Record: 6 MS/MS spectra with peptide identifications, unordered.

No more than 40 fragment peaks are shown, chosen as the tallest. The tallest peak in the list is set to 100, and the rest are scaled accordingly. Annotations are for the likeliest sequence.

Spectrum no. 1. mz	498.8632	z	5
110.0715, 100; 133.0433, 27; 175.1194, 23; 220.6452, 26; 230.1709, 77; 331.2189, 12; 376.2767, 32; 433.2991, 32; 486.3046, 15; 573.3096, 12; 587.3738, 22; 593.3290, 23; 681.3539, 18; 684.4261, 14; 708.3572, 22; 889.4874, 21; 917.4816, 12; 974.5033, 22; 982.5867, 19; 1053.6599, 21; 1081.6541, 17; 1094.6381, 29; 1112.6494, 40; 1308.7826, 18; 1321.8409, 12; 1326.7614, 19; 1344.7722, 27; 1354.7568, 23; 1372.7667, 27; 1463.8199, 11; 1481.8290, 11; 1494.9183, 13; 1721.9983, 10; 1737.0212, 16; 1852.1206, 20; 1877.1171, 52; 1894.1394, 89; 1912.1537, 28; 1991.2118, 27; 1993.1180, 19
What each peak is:
| m/z | ion |
|---|---|
| 376.2767 | y(1) +K[+229.1629] |
| 433.2991 | y(2) +G |
| 593.3290 | y(3) +C[+57.0215] |
| 708.3572 | y(4) +D |
| 331.2189 | b(1) +[+229.1629]-T |
| 1112.6494 | b(6) |
| 1372.7667 | b(8) +PY |
| 1094.6381 | b(6)-H2O |
| 1354.7568 | b(8)-H2O |
| 1344.7722 | a(8) |
| 110.0715 | immonium H |
| 133.0433 | immonium C(cam) |
| 230.1709 | tag ion |
Peptide candidates:
1. [+229.1629]-THTGEK[+229.1629]PYHC[+57.0215]LDC[+57.0215]GK[+229.1629] - very strong
Modified residues: a TMT 6/10/11-plex tag on the N-terminus, a TMT 6/10/11-plex tag on K6, carbamidomethylation on C10, carbamidomethylation on C13 and a TMT 6/10/11-plex tag on K15 | Matched intensity: 45% | Bond coverage: 7 of 14 | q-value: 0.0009

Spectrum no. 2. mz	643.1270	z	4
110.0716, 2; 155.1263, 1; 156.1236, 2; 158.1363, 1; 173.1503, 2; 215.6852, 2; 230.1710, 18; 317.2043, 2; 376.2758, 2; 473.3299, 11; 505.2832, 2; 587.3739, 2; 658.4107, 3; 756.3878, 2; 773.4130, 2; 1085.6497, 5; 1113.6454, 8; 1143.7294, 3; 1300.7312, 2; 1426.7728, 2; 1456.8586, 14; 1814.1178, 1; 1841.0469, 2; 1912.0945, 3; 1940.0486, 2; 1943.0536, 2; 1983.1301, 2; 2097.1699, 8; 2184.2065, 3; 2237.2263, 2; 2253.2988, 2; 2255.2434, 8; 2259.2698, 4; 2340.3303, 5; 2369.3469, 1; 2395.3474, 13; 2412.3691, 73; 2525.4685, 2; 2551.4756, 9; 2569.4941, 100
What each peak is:
| m/z | ion |
|---|---|
| 376.2758 | y(1) +K[+229.1629] |
| 473.3299 | y(2) +P |
| 587.3739 | y(3) +N |
| 658.4107 | y(4) +A |
| 1143.7294 | y(7) +GK[+229.1629]A |
| 1456.8586 | y(10) +PSE |
| 1814.1178 | y(11) +K[+229.1629] |
| 2253.2988 | y(15) |
| 317.2043 | b(1) +[+229.1629]-S |
| 505.2832 | b(3) +ST |
| 756.3878 | b(5) +HN |
| 1113.6454 | b(6) +K[+229.1629] |
| 1426.7728 | b(9) +PSE |
| 1841.0469 | b(11) +GK[+229.1629] |
| 1912.0945 | b(12) +A |
| 1983.1301 | b(13) +A |
| 2097.1699 | b(14) +N |
| 1085.6497 | a(6) |
| 2569.4941 | parent |
| 110.0716 | immonium H |
| 230.1710 | tag ion |
Peptide candidates:
1. [+229.1629]-SSTHNK[+229.1629]PSEGK[+229.1629]AANPK[+229.1629] - very strong
Modified residues: a TMT 6/10/11-plex tag on the N-terminus, a TMT 6/10/11-plex tag on K6, a TMT 6/10/11-plex tag on K11 and a TMT 6/10/11-plex tag on K16 | Matched intensity: 59% | Bond coverage: 10 of 15 | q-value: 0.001

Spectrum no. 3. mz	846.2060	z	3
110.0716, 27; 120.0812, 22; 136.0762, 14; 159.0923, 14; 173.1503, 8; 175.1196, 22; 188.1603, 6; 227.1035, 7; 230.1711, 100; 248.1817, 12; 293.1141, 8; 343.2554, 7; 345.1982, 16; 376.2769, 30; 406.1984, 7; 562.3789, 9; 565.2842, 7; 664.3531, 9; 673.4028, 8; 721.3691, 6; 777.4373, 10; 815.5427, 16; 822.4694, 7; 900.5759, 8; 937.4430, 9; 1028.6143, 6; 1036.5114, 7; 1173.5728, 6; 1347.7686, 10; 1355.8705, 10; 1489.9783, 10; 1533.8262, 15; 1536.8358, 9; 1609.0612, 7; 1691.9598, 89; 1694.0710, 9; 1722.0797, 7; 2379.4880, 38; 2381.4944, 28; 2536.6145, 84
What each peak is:
| m/z | ion |
|---|---|
| 376.2769 | y(1) +K[+229.1629] |
| 562.3789 | y(3) +SV |
| 900.5759 | y(7) |
| 1722.0797 | y(12) |
| 343.2554 | b(1) +[+229.1629]-L |
| 815.5427 | b(3) +K[+229.1629]D |
| 1489.9783 | b(7) |
| 1694.0710 | b(9) +FG |
| 2536.6145 | parent |
| 120.0812 | immonium F |
| 230.1711 | tag ion |
Peptide candidates:
1. [+229.1629]-LK[+229.1629]DLFGK[+229.1629]FGPALSVK[+229.1629] - very strong
Modified residues: a TMT 6/10/11-plex tag on the N-terminus, a TMT 6/10/11-plex tag on K2, a TMT 6/10/11-plex tag on K7 and a TMT 6/10/11-plex tag on K15 | Matched intensity: 42% | Bond coverage: 7 of 14 | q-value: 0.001

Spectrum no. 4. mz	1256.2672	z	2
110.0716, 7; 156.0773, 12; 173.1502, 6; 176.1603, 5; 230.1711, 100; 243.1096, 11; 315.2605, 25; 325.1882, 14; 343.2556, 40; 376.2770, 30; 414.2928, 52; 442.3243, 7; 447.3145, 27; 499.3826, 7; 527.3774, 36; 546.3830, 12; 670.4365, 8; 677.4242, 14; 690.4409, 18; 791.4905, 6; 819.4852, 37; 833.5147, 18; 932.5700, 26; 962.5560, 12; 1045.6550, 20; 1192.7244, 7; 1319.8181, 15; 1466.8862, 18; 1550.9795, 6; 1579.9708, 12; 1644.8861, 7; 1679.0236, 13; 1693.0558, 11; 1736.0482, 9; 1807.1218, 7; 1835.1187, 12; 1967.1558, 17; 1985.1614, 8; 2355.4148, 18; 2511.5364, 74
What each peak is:
| m/z | ion |
|---|---|
| 376.2770 | y(1) +K[+229.1629] |
| 447.3145 | y(2) +A |
| 546.3830 | y(3) +V |
| 677.4242 | y(4) +M |
| 833.5147 | y(6) +GV |
| 962.5560 | y(7) +E |
| 1319.8181 | y(8) +K[+229.1629] |
| 1466.8862 | y(9) +F |
| 1579.9708 | y(10) +L |
| 1693.0558 | y(11) +L |
| 1985.1614 | y(13) +YE |
| 343.2556 | b(1) +[+229.1629]-I |
| 414.2928 | b(2) +A |
| 527.3774 | b(3) +I |
| 690.4409 | b(4) +Y |
| 819.4852 | b(5) +E |
| 932.5700 | b(6) +L |
| 1045.6550 | b(7) +L |
| 1192.7244 | b(8) +F |
| 1679.0236 | b(10) +K[+229.1629]E |
| 1736.0482 | b(11) +G |
| 1835.1187 | b(12) +V |
| 1967.1558 | y(13)-H2O |
| 315.2605 | a(1) |
| 499.3826 | a(3) |
| 791.4905 | a(5) |
| 1807.1218 | a(12) |
| 2511.5364 | parent |
| 230.1711 | tag ion |
Peptide candidates:
1. [+229.1629]-IAIYELLFK[+229.1629]EGVMVAK[+229.1629] - very strong
Modified residues: a TMT 6/10/11-plex tag on the N-terminus, a TMT 6/10/11-plex tag on K9 and a TMT 6/10/11-plex tag on K16 | Matched intensity: 87% | Bond coverage: 15 of 15 | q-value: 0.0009

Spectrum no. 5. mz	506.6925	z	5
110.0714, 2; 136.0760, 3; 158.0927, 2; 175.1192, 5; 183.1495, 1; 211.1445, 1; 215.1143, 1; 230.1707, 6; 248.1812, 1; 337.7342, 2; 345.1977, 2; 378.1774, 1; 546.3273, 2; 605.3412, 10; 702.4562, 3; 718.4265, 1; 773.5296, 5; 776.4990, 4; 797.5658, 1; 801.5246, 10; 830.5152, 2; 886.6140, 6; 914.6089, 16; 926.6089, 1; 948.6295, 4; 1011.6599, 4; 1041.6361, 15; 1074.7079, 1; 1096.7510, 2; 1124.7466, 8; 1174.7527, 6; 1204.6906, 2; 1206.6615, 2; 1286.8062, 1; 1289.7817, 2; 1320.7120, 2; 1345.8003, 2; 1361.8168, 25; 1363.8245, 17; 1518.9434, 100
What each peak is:
| m/z | ion |
|---|---|
| 175.1192 | y(1) +R |
| 776.4990 | y(4) +FPK[+229.1629] |
| 546.3273 | y(7)++ +TVD |
| 1206.6615 | y(8) +D |
| 1320.7120 | y(9) +N |
| 797.5658 | b(3) +[+229.1629]-K[+229.1629]PI |
| 926.6089 | b(4) +E |
| 1041.6361 | b(5) +D |
| 158.0927 | y(1)-NH3 |
| 230.1707 | tag ion |
Peptide candidates:
1. [+229.1629]-K[+229.1629]PIEDPANDTVDFPK[+229.1629]R - strong
Modified residues: a TMT 6/10/11-plex tag on the N-terminus, a TMT 6/10/11-plex tag on K1 and a TMT 6/10/11-plex tag on K15 | Matched intensity: 14% | Bond coverage: 8 of 15 | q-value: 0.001

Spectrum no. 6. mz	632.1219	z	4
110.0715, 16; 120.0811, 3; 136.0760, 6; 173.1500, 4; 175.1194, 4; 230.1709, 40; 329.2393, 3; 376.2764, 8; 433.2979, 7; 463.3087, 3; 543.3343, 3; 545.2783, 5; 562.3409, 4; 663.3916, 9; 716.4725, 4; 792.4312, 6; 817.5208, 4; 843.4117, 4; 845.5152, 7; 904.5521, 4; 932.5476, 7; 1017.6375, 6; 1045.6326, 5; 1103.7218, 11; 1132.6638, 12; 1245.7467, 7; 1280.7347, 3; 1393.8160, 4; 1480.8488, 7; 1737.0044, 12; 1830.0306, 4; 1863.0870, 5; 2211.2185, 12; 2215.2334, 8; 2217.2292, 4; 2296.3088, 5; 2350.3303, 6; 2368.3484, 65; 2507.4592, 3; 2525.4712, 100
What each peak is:
| m/z | ion |
|---|---|
| 376.2764 | y(1) +K[+229.1629] |
| 433.2979 | y(2) +G |
| 562.3409 | y(3) +E |
| 663.3916 | y(4) +T |
| 792.4312 | y(5) +E |
| 1280.7347 | y(7) +MK[+229.1629] |
| 1393.8160 | y(8) +L |
| 1480.8488 | y(9) +S |
| 716.4725 | b(2) +[+229.1629]-K[+229.1629]E |
| 845.5152 | b(3) +E |
| 932.5476 | b(4) +S |
| 1045.6326 | b(5) +I |
| 1132.6638 | b(6) +S |
| 1245.7467 | b(7) +L |
| 1863.0870 | b(10) +MK[+229.1629]E |
| 817.5208 | a(3) |
| 904.5521 | a(4) |
| 1017.6375 | a(5) |
| 2525.4712 | parent |
| 230.1709 | tag ion |
Peptide candidates:
1. [+229.1629]-K[+229.1629]EESISLMK[+229.1629]ETEGK[+229.1629] - very strong
Modified residues: a TMT 6/10/11-plex tag on the N-terminus, a TMT 6/10/11-plex tag on K1, a TMT 6/10/11-plex tag on K9 and a TMT 6/10/11-plex tag on K14 | Matched intensity: 58% | Bond coverage: 11 of 13 | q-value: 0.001

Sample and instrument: The sample is from Homo sapiens. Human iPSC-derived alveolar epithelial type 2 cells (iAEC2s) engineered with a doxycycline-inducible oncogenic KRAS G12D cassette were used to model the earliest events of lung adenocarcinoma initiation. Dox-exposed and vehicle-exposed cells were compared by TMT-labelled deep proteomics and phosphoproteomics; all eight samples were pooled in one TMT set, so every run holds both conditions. Proteins were proteolysed with trypsin. The mass spectrometer used for acquisition was Q Exactive HF-X. Fragments with a clear isotope pattern were recalculated as singly charged ions.